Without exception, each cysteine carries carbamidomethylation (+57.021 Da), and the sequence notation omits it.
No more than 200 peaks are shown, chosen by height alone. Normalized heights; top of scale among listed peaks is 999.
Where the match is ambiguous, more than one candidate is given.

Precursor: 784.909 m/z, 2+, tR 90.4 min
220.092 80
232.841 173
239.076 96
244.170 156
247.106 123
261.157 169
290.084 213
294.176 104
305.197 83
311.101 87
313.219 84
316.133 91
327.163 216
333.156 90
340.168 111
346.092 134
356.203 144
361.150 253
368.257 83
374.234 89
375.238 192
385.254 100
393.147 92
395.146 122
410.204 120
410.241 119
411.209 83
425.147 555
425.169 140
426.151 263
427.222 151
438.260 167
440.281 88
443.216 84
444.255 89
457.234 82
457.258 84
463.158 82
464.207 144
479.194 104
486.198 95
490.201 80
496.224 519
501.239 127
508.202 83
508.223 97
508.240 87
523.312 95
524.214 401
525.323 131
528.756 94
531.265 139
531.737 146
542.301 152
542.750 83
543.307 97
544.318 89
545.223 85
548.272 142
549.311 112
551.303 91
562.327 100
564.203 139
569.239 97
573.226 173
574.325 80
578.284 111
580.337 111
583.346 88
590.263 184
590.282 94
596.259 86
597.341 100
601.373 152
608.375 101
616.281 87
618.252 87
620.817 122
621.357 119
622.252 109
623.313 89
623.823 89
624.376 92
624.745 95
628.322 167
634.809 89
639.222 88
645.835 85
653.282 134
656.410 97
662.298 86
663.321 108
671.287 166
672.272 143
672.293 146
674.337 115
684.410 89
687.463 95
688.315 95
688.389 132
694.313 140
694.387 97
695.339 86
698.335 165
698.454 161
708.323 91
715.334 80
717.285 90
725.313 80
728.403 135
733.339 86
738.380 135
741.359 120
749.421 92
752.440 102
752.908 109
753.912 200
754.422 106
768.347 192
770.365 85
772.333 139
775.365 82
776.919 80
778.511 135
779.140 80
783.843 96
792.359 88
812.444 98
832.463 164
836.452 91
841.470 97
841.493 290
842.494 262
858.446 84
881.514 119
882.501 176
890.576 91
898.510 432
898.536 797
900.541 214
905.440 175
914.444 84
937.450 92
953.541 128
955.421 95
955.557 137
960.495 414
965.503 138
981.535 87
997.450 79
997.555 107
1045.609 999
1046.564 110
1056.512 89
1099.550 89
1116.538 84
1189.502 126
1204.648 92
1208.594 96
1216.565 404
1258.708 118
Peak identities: 261.157 y2; 374.234 y3; 601.373 y5; 688.389 y6; 898.536 y8; 1045.609 y9; 523.312 y9 2+; 1258.708 y11; 311.101 b2; 425.147 b3; 524.214 b4; 671.287 b5; 768.347 b6; 881.514 y8-NH3; 621.357 y11-NH3 2+; 694.387 y12-H2O 2+; 247.106 b2-CH4SO; 361.150 b3-CH4SO; 653.282 b5-H2O; 496.224 a4; 752.908 precursor-CH4SO 2+; 508.223 internal-M[Oxidation]NVF; 426.151 b3 isotope; 672.293 b5 isotope
Putative peptide: YM[Oxidation]NVFPLSNLLNK, probability 99%
Molecular formula: C72H113N17O20S
Calculated monoisotopic mass: 1567.8069 Da
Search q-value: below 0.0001
Source protein: Uncharacterized Na(+)/H(+) antiporter C15A10.06 (SPAC15A10.06, O13726)
Protein positions: 362-374
Neutral mass: 1567.803 Da

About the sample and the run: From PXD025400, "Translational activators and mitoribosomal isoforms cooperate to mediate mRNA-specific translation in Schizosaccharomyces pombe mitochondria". The sample is from Schizosaccharomyces pombe 927. Conditions of this sample: material: mitochondria; extract: anti-cMyc immunoprecipitate. enzyme=trypsin. The peptides were measured on timsTOF Pro.